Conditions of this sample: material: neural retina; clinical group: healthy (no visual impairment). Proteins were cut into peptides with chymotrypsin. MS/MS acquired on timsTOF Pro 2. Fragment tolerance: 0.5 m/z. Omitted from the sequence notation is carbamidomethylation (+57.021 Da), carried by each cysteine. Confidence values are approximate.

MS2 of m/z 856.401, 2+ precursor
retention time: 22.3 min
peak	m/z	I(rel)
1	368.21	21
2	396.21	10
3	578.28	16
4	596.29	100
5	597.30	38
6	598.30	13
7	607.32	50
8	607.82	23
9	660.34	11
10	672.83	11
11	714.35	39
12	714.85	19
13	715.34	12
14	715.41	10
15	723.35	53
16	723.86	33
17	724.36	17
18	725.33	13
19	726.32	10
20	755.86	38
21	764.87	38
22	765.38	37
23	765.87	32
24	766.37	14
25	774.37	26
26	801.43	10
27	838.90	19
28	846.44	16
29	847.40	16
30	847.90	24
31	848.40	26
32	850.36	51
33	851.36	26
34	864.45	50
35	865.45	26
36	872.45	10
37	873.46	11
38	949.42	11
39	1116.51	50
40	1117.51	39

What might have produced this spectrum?
TQVQTRSADEPMTTF
P(correct): 99%

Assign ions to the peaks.
y3 (368.21) | y5 (596.29) | y5 isotope (597.30) | b11^2+ (607.32) | b12^2+ (672.83) | b6 (714.35) | b13^2+ (723.35) | y6 (725.33) | b7 (801.43) | b8 (872.45) | b10 (1116.51) | b10 isotope (1117.51)

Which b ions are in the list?
b6, b7, b8, b10, b11, b12 and b13.